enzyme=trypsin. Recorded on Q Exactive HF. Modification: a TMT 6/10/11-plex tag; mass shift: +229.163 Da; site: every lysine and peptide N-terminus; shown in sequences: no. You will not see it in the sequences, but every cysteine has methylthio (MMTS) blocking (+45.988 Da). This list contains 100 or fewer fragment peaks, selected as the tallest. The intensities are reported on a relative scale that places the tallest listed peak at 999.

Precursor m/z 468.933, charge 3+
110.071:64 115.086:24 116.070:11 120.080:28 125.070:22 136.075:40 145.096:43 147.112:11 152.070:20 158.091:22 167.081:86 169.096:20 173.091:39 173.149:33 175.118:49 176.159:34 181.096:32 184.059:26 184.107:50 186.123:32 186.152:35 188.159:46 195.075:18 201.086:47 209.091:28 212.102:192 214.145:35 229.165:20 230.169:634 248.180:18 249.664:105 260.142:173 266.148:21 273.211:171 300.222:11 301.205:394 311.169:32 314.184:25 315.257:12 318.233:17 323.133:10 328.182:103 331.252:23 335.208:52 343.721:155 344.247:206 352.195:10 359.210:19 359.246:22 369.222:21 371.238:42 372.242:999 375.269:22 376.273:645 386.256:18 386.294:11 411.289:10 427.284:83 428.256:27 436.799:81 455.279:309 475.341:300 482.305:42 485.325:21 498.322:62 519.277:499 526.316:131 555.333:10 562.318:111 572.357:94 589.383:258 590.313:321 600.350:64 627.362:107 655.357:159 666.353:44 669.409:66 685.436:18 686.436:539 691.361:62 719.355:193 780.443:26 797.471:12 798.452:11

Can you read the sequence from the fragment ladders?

The precursor ion at m/z 468.933 carries charge 3+, so its neutral mass is 1403.777 Da.

The y series is read from the C-terminus and starts from water plus a proton (19.018):
y1 376.273: +357.255 = K(+229.16)
y2 475.341: +99.068 = V
y3 589.383: +114.042 = N
y4 686.436: +97.053 = P
Subtracting the last y ion from MH+: 718.35 = an unread stretch

Reading the b ions from the N-terminus, with a proton (1.007) as the start:
b1 301.205: +300.198 = A with the terminal +229.16
b2 372.242: +71.037 = A
b3 519.277: +147.035 = M(+15.99)
b4 590.313: +71.036 = A
b5 719.355: +129.042 = E

So the match is AAM(+15.99)AEPNVK, and its mass works out to 1403.785 Da.

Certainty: 0.99
Fragment assignments:
376.27  y1
475.34  y2
589.38  y3
686.44  y4
343.72  y4++
301.21  b1
372.24  b2
519.28  b3
590.31  b4
719.36  b5
359.25  y1-NH3
572.36  y3-NH3
669.41  y4-NH3
335.21  y4-NH3++
797.47  y5-H2O
798.45  y5-NH3
455.28  b3-CH4SO
526.32  b4-CH4SO
655.36  b5-CH4SO
273.21  a1
344.25  a2
562.32  a4
691.36  a5
173.09  int(AE-CO)
184.11  int(PN-CO)
201.09  int(AE)
212.10  int(PN)
311.17  int(PNV)
230.17  intact tag